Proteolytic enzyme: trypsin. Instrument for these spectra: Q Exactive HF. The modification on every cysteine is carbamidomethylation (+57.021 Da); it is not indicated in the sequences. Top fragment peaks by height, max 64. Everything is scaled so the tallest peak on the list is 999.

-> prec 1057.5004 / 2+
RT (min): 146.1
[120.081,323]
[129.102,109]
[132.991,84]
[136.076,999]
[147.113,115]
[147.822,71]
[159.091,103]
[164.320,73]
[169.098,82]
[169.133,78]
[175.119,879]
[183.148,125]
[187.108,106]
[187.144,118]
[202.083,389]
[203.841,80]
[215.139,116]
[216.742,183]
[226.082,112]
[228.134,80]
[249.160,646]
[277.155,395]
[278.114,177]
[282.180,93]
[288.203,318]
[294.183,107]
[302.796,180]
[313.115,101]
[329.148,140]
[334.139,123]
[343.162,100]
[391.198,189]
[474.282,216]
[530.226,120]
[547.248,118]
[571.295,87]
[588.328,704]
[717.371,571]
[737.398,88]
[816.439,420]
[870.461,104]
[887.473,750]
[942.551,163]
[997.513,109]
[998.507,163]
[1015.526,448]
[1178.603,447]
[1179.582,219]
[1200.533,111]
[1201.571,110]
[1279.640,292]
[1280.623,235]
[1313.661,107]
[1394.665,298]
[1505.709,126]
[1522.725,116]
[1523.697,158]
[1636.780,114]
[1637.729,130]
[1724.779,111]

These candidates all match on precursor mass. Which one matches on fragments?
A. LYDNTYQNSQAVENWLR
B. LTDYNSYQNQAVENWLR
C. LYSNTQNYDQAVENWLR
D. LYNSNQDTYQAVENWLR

LYNSNQDTYQAVENWLR, choice D. b and y ions matched to peaks: 9 for A, 9 for B, 10 for C and 15 for D.

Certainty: very high
Annotation: 175.12 (y1+), 288.20 (y2+), 474.28 (y3+), 588.33 (y4+), 717.37 (y5+), 816.44 (y6+), 887.47 (y7+), 1015.53 (y8+), 1178.60 (y9+), 1279.64 (y10+), 1394.67 (y11+), 1522.73 (y12+), 1636.78 (y13+), 277.16 (b2+), 391.20 (b3+), 571.30 (y4-NH3+), 870.46 (y7-NH3+), 997.51 (y8-H2O+), 998.51 (y8-NH3+), 1505.71 (y12-NH3+), 249.16 (a2+), 202.08 (internal NS), 278.11 (internal YN), 343.16 (internal VEN), 136.08 (immonium Y), 159.09 (immonium W)